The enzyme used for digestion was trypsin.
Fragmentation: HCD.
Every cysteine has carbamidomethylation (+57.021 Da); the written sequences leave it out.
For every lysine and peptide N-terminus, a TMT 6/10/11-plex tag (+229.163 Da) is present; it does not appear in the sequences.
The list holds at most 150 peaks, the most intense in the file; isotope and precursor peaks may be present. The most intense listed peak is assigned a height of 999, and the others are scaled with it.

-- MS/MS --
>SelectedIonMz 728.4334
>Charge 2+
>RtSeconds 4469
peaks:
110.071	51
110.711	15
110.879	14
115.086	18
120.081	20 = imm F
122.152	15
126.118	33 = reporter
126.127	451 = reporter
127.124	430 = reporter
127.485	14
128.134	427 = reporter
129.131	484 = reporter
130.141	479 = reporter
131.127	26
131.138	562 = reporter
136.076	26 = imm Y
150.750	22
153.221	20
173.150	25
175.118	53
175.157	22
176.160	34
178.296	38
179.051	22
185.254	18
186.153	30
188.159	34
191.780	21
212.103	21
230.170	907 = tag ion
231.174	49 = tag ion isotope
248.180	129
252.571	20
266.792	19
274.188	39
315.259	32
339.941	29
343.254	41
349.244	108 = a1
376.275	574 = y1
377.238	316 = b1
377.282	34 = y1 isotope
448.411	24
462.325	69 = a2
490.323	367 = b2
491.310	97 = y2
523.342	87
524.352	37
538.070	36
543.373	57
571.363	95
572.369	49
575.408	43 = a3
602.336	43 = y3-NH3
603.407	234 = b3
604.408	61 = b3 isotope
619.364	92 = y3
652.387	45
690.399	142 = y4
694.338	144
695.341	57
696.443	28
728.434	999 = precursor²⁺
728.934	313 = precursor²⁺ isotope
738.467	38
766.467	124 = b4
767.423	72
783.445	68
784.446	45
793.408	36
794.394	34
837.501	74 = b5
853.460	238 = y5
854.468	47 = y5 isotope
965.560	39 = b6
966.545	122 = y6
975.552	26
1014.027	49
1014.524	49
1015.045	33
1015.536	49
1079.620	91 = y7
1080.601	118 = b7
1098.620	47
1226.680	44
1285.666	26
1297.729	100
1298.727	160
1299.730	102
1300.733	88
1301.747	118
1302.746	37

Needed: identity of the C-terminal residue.
K = lysine.

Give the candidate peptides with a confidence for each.
  FLIYAQDK, 99%

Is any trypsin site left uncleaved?
It has none.

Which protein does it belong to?
Cadherin-2 (CDH2, P19022, Homo sapiens), residues 102 to 109; it is shared, with other genes numbering 1.

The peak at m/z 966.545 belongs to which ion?
The ion y6 gives the peak at m/z 966.545; it corresponds to the last 6 residues (IYAQDK), charge 1+.